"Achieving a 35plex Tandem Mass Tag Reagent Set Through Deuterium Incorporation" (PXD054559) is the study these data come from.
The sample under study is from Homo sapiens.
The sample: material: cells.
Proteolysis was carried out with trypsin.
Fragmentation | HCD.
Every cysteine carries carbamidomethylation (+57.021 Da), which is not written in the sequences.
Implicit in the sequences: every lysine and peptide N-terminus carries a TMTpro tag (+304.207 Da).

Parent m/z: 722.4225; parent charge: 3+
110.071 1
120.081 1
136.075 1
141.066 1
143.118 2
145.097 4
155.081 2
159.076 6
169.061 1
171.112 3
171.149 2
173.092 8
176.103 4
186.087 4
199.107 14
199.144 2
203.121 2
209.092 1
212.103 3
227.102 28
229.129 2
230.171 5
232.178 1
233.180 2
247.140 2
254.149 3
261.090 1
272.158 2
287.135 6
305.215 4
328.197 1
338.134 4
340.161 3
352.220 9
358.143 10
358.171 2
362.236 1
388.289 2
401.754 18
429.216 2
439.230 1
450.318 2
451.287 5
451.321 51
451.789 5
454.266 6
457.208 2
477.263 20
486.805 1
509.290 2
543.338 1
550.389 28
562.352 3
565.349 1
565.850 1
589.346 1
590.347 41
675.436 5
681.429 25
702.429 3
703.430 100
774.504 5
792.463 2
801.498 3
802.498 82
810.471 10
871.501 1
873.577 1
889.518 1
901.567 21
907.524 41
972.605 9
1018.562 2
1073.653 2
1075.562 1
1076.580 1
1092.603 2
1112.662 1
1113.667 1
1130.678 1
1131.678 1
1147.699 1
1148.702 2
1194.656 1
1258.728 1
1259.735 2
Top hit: GDILVVATGQPEMVK 0.99
Modifications: only the fixed ones | Matched intensity: 86% | Species: Homo sapiens | Neutral mass: 2164.246 Da | Order not shown by the fragments: none
Fragment ions:
141.066 → TG-H2O internal
143.118 → VA-CO internal
145.097 → AT-CO internal
155.081 → AT-H2O internal
159.076 → TG internal
171.112 → VA internal
171.149 → VV-CO internal
173.092 → AT internal
186.087 → GQ internal
199.107 → PE-CO internal
199.144 → VV internal
209.092 → PE-H2O internal
227.102 → PE internal
254.149 → VAT-H2O internal
261.090 → EM internal
272.158 → VAT internal
287.135 → TGQ internal
305.215 → whole tag
358.143 → PEM internal
358.171 → ATGQ internal
362.236 → b1+
451.321 → y1+
454.266 → y5++
457.208 → PEMV internal
477.263 → b2+
509.290 → y6-H2O++
550.389 → y2+
562.352 → a3+
590.347 → b3+
675.436 → a4+
681.429 → y3+
703.430 → b4+
774.504 → a5+
792.463 → y4-H2O+
802.498 → b5+
810.471 → y4+
873.577 → a6+
889.518 → y5-H2O+
901.567 → b6+
907.524 → y5+
972.605 → b7+
1018.562 → y6-NH3+
1073.653 → b8+
1092.603 → y7+
1112.662 → b9-H2O+
1113.667 → b9-H2O+ M+1
1130.678 → b9+
1131.678 → b9+ M+1
1258.728 → b10+
1259.735 → b10+ M+1